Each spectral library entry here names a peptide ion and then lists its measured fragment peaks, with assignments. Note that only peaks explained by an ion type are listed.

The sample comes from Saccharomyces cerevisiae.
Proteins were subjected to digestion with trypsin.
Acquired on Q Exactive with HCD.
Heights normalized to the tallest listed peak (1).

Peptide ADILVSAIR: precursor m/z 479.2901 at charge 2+
86.10 1.000 imm(L/I)
545.34 0.319 y5
658.42 0.247 y6
446.27 0.225 y4
300.15 0.200 b3
175.12 0.092 y1
199.18 0.083 internal IL-CO
187.07 0.064 b2
227.18 0.062 internal IL
72.08 0.060 imm(V)
185.16 0.042 internal LV-CO
157.13 0.040 internal AI-CO
185.13 0.038 internal AI
771.50 0.035 y7
201.12 0.033 internal DI-CO
159.08 0.032 a2
213.16 0.019 internal LV
272.16 0.019 a3
359.24 0.013 y3
229.12 0.012 internal DI
271.18 0.011 y2-NH3
342.20 0.011 internal DIL
528.31 0.011 y5-NH3
158.09 0.010 y1-NH3
288.20 0.010 y2
How sure: 0.99

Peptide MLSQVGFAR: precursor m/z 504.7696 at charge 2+
175.12 1.000 y1
86.10 0.672 imm(L/I)
217.14 0.383 a2
158.09 0.269 y1-NH3
764.40 0.240 y7
104.05 0.165 imm(M)
245.13 0.125 b2
549.32 0.122 y5
450.24 0.112 y4
120.08 0.103 imm(F)
72.08 0.091 imm(V)
112.09 0.039 imm(R-NH3)
877.48 0.032 y8
246.16 0.031 y2
84.04 0.031 imm(Q-NH3)
433.22 0.028 y4-NH3
How sure: 0.99